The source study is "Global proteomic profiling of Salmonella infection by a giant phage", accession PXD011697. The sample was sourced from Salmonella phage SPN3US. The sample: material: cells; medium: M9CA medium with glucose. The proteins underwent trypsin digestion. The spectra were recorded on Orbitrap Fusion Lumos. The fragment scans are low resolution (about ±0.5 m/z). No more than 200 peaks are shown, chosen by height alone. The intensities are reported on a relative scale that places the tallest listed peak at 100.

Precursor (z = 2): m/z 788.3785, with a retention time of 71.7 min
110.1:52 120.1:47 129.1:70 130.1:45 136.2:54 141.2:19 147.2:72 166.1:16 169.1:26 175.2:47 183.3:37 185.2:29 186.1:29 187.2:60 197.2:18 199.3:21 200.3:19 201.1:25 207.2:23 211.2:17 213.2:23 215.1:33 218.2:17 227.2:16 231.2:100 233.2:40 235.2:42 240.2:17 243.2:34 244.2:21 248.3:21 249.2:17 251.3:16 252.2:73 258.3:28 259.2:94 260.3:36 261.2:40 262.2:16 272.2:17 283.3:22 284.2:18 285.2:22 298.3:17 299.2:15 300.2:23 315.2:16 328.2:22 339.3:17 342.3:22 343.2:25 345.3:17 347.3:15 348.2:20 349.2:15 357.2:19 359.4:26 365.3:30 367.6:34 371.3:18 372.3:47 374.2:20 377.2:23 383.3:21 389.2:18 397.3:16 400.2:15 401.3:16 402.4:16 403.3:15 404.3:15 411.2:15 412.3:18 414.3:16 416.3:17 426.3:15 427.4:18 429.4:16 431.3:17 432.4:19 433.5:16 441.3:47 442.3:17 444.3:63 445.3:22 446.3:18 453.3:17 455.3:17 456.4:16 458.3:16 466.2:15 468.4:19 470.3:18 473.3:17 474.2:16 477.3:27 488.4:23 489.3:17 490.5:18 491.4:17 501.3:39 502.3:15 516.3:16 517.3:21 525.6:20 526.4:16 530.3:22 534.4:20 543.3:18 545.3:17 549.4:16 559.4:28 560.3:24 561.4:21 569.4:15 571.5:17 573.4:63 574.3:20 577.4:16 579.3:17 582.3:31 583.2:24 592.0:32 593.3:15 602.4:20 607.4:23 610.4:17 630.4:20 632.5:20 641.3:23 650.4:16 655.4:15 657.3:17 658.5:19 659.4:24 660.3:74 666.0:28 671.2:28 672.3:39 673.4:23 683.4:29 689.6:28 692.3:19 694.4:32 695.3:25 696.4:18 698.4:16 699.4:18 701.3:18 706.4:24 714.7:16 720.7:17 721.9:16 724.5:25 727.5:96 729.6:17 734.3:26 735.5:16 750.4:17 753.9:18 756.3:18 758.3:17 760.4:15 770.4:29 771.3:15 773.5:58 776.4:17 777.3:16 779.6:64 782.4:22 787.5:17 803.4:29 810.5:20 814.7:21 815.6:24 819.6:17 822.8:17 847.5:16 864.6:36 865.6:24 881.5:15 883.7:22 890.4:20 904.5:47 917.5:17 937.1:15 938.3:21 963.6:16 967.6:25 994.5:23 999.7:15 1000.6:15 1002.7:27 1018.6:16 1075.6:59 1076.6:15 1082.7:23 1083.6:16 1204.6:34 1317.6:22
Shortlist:
* (+26)-TMLEGNMLSPVSDR | 85%
Mods: an acetaldehyde adduct on the N-terminus | Calculated monoisotopic mass: 1574.7433 Da | Protein's organism: Salmonella phage | Measured neutral mass: 1574.742 Da
Matched peaks:
175.2 y1+
231.2 a2+
259.2 b2+
272.2 y2-H2O+
372.3 b3+
377.2 y3+
458.3 y4-H2O+
473.3 a4+
501.3 b4+
502.3 b4+ isotope
573.4 y5+
574.3 y5+ isotope
655.4 b6-NH3+
660.3 y6+
672.3 b6+
773.5 y7+
779.6 precursor-H2O++
803.4 b7+
904.5 y8+
1018.6 y9+
1075.6 y10+
1076.6 y10+ isotope
1204.6 y11+